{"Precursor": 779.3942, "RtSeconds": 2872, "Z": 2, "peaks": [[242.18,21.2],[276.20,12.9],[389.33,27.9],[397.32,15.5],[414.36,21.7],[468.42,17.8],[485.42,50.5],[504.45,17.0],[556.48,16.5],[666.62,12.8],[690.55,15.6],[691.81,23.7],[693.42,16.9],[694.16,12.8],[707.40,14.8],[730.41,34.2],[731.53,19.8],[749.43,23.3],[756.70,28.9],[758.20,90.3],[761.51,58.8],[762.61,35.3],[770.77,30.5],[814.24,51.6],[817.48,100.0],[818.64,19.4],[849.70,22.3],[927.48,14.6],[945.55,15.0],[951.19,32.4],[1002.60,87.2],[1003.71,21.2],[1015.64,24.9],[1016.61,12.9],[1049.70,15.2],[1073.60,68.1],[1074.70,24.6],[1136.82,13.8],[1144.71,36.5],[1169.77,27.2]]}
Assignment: (carb)-ELQAAGKSPEDLEK, 0.90
Molecular formula: C65H108N18O26 | Monoisotopic mass: 1556.7682 Da | Error: +3.6 ppm | Share of listed intensity explained: 58% | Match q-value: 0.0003 | Measured neutral mass: 1556.774 Da
Matched peaks:
* 276.20 = y2
* 389.33 = y3
* 397.32 = b3-NH3
* 414.36 = b3
* 468.42 = b4-NH3
* 485.42 = b4
* 504.45 = y4
* 556.48 = b5
* 693.42 = y13(2+)
* 730.41 = y6
* 731.53 = y6 iso1
* 770.77 = prec-H2O(2+)
* 817.48 = y7
* 818.64 = y7 iso1
* 927.48 = y8-H2O
* 945.55 = y8
* 1002.60 = y9
* 1003.71 = y9 iso1
* 1073.60 = y10
* 1074.70 = y10 iso1
* 1144.71 = y11
* 1169.77 = b11

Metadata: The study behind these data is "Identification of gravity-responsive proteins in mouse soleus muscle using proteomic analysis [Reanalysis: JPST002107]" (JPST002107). Sampled organism(s): Mus musculus. Enzymatic digestion was performed using trypsin. The instrument used was LTQ Orbitrap Elite. The fragment scans are low resolution (about ±0.5 m/z).